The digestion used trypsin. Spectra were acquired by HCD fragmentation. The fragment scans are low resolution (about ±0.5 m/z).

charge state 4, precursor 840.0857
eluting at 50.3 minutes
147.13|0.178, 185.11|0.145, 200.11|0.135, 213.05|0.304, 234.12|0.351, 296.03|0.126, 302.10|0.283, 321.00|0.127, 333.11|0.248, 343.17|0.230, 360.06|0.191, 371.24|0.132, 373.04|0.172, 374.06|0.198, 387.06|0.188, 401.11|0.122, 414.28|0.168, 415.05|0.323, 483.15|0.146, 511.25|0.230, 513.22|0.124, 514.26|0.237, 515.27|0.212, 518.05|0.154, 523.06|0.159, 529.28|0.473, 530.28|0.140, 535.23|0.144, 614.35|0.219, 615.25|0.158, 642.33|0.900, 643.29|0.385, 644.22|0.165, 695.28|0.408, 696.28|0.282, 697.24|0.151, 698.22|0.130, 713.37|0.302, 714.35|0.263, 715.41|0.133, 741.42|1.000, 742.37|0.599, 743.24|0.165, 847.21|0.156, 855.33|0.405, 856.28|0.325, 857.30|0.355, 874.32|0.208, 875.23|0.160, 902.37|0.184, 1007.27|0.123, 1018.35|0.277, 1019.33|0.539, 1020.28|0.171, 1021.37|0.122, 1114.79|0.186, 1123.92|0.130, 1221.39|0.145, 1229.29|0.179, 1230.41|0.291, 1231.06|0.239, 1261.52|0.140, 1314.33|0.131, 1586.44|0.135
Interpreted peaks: y1 (147.13); y2 (234.12); y3 (333.11); y5 (535.23); y6 (695.28); y7 (855.33); y8 (1018.35); y19++ (1229.29); b3 (343.17); b4 (414.28); b5 (529.28); b6 (642.33); b7 (741.42); b7++ (371.24); b5-H2O (511.25); a2 (200.11); a6 (614.35); a7 (713.37); b5 isotope (530.28); b6 isotope (643.29); b7 isotope (742.37)
Best candidate: KVDADLVC(+57.02)PDFC(+57.02)C(+57.02)GHC(+57.02)YNQYC(+57.02)C(+57.02)SDVSK - confident
Mods: carbamidomethylation on C8, carbamidomethylation on C12, carbamidomethylation on C13, carbamidomethylation on C16, carbamidomethylation on C21 and carbamidomethylation on C22
Molecular formula: C137H205N39O48S6
Bonds covered: 13 of 26
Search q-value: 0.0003
Order not fixed by the main ion series: K1-D3, P9-Q19, S23-D24